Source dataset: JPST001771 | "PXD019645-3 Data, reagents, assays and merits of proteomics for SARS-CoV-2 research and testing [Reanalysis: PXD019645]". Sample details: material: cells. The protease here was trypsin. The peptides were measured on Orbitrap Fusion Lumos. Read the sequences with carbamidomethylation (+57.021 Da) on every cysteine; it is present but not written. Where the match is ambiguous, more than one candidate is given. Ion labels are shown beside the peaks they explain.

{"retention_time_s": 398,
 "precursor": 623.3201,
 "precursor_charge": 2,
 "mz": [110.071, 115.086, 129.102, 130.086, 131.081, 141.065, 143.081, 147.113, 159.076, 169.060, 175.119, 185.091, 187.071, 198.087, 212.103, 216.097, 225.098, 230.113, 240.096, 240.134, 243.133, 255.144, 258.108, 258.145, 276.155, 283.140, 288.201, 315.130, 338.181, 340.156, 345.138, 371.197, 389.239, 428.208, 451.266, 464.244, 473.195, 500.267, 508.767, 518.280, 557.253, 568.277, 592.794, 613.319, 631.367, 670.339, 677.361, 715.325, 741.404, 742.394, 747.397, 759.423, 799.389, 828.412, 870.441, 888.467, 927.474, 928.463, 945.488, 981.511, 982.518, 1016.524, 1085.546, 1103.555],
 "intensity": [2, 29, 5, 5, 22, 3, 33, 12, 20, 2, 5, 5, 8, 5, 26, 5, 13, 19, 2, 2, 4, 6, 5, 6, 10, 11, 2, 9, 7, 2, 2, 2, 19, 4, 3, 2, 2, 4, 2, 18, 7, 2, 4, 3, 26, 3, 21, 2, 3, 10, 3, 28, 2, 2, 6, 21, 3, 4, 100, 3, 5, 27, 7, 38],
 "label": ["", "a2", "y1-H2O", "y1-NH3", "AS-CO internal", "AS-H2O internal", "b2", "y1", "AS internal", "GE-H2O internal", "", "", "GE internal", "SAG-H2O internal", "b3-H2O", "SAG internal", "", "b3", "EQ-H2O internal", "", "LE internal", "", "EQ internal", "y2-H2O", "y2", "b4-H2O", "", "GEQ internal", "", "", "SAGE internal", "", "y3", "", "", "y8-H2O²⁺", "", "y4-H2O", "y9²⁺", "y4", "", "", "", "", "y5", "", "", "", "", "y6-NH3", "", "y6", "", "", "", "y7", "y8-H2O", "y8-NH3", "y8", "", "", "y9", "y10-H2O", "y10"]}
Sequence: AASAGEQLELEK, near certain
Modified residues: none | Calculated mass: 1244.6248 Da | Precursor mass error: +0.6 ppm | Bond coverage: 10 of 11 | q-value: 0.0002 | Order taken from the database: none